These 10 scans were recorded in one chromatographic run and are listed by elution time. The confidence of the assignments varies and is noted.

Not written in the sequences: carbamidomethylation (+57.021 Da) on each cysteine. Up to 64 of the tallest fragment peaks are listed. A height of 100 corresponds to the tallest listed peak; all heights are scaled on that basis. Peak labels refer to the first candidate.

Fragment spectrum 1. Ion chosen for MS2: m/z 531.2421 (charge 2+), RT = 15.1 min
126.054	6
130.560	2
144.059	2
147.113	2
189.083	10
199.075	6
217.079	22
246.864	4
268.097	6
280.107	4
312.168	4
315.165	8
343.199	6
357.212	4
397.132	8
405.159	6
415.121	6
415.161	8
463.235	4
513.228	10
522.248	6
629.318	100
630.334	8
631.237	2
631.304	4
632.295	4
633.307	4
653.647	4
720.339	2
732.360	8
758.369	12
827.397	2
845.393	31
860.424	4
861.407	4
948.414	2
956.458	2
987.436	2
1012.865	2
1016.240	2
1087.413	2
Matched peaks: 629.318 [y5], 315.165 [y5++], 758.369 [y6], 845.393 [y7], 217.079 [b2], 827.397 [y7-H2O], 199.075 [b2-H2O], 189.083 [a2]
Suggested sequence: DTSEPEEVR, probability 0.55

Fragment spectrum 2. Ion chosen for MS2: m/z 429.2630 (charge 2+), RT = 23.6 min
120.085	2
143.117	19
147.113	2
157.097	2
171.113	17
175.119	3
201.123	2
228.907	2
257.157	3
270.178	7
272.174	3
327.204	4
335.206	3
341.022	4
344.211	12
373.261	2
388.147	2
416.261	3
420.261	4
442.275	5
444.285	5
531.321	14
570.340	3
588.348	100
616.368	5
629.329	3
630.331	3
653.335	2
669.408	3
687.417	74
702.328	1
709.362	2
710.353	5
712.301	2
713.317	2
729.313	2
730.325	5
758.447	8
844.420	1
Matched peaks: 175.119 [y1], 373.261 [y3], 531.321 [y5], 588.348 [y6], 687.417 [y7], 344.211 [y7++], 171.113 [b2], 270.178 [b3], 327.204 [b4], 257.157 [y2-NH3], 570.340 [y6-H2O], 669.408 [y7-H2O], 335.206 [y7-H2O++], 143.117 [a2], 420.261 [precursor-H2O++], 157.097 [int(VG)]
Suggested sequence: GLVGSAVVR, probability 0.95
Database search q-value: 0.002 | Residues whose order the peaks leave open: G1-L2, S5-A6

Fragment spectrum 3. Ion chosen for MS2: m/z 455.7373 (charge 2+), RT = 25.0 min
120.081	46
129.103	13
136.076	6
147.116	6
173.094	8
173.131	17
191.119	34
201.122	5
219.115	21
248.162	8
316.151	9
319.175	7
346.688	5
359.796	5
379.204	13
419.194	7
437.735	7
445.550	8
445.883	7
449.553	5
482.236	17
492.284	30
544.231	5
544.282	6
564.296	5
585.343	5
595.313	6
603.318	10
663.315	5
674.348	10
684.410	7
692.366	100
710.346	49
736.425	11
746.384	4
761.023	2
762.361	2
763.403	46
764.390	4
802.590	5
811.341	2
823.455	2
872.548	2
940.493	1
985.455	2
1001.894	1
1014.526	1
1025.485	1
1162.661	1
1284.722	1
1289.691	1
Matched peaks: 319.175 [y3], 482.236 [y4], 595.313 [y5], 710.346 [y6], 201.122 [b2], 316.151 [b3], 173.131 [a2], 136.076 [imm(Y)]
Suggested sequence: SLDLYGSR, probability 0.60

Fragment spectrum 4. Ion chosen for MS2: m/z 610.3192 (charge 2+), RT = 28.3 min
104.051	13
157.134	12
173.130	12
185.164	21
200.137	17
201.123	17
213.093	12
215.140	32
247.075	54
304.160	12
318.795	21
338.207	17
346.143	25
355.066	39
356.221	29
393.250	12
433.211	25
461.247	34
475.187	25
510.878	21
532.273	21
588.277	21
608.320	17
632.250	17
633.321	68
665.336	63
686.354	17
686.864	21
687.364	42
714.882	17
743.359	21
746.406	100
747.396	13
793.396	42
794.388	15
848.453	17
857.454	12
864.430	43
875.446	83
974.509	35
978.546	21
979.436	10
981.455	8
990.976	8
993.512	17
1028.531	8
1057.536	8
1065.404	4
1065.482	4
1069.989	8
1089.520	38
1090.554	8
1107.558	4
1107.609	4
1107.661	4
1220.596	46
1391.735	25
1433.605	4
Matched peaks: 461.247 [y4], 608.320 [y5], 665.336 [y6], 793.396 [y7], 864.430 [y8], 356.221 [b3], 338.207 [b3-H2O], 215.140 [a2]
Suggested sequence: ELLAQGFAQSR, probability 0.80

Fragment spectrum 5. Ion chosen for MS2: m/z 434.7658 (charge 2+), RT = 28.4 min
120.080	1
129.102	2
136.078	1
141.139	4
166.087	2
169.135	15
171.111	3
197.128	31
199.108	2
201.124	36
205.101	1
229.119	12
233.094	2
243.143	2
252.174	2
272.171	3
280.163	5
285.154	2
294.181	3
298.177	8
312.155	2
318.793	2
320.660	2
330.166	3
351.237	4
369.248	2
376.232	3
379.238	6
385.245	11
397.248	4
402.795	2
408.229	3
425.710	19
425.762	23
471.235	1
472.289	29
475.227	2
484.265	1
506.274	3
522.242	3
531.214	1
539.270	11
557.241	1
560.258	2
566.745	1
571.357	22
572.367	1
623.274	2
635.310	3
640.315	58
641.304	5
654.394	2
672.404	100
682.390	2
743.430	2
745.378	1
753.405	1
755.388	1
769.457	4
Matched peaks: nothing assigned
Suggested sequence: no reliable match

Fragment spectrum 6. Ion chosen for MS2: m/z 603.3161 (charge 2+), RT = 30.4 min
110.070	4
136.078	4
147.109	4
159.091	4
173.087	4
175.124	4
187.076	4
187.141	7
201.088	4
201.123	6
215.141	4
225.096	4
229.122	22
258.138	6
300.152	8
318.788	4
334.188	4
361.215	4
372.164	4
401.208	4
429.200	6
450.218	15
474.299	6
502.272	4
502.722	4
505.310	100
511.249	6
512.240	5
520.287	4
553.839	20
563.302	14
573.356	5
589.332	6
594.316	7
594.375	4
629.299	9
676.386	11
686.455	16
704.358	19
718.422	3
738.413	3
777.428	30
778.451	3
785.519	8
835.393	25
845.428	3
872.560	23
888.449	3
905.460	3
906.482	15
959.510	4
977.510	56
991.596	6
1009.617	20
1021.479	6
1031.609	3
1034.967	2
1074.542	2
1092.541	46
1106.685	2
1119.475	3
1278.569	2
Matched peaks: nothing assigned
Suggested sequence: no peptide assigned

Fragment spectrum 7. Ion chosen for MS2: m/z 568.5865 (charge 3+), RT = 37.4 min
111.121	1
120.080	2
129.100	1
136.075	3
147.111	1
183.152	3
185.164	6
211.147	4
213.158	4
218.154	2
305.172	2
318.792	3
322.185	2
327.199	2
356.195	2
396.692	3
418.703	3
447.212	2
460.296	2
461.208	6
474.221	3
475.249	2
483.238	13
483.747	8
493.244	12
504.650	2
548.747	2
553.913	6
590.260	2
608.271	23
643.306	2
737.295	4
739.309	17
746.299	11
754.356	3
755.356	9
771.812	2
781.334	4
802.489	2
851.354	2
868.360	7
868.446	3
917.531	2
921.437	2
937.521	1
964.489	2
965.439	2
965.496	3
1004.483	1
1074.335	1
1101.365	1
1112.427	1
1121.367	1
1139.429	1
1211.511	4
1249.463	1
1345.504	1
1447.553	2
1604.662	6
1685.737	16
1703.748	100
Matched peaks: nothing assigned
Suggested sequence: no reliable match

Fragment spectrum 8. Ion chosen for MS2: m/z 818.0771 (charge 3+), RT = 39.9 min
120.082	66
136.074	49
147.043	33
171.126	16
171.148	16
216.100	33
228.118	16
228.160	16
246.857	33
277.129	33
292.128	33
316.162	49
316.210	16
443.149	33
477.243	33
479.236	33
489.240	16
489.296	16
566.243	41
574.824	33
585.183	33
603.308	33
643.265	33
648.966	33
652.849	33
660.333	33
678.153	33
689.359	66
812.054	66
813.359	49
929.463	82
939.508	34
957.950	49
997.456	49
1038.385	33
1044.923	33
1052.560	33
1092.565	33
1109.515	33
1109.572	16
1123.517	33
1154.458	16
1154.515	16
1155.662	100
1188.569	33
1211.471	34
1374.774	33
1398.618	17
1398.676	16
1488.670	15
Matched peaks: nothing assigned
Suggested sequence: unassigned

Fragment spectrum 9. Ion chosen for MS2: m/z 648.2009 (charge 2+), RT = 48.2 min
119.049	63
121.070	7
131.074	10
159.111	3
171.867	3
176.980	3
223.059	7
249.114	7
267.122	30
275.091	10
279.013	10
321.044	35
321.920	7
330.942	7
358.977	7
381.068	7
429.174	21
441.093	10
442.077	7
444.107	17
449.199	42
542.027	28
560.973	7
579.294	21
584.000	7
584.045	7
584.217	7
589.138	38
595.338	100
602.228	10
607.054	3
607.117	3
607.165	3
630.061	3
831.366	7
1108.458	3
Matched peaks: nothing assigned
Suggested sequence: unassigned

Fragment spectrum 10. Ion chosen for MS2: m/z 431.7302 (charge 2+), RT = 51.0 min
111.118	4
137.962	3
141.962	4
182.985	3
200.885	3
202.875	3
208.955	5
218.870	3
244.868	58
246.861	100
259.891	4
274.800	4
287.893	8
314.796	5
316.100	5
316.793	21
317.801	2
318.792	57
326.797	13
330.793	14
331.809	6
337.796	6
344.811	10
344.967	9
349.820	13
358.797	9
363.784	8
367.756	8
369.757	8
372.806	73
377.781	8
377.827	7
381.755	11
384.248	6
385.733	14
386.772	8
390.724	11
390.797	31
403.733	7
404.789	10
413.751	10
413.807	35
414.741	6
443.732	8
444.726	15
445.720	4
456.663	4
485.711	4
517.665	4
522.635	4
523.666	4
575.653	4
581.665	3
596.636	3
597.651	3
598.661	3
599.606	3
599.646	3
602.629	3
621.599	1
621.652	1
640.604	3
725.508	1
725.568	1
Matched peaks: nothing assigned
Suggested sequence: unassigned

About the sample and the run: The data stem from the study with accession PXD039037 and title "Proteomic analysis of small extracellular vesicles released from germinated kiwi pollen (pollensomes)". Organism: Actinidia chinensis. EVs pelleted by ultracentrifugation (100000 g) from germination medium, lysed in RIPA, S-trap trypsin digestion, RP-HPLC (C18 microflow) on TripleTOF 6600+, data-dependent acquisition (Top 30). Conditions of this sample: material: extracellular vesicles from pollen; treatment: germinated pollen; medium: germination medium (10% sucrose, boric acid, calcium nitrate). Protease used: trypsin. Tandem mass spectra were obtained on TripleTOF 6600.